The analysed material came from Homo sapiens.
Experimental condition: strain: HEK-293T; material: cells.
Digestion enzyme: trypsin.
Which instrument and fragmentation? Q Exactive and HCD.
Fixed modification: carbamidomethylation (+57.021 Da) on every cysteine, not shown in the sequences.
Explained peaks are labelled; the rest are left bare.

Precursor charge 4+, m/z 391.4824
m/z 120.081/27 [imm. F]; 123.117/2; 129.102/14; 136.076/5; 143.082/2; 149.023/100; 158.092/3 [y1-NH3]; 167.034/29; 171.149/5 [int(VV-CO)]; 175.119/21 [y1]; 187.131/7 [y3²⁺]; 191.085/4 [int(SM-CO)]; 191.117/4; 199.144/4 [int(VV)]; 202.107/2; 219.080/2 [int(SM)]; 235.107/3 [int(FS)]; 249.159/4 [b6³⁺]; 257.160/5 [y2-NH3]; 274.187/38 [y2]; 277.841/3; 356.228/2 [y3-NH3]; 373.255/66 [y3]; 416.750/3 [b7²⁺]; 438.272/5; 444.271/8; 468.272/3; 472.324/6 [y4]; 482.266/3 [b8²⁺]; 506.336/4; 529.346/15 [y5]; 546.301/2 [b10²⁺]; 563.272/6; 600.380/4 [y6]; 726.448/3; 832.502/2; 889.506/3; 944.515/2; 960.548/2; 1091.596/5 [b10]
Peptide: KLKEVFSMAGVVVR (99%)
Modifications: none; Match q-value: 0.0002; Source protein: Heterogeneous nuclear ribonucleoprotein M (HNRNPM, P52272); Taxon: Homo sapiens; Measured neutral mass: 1561.900 Da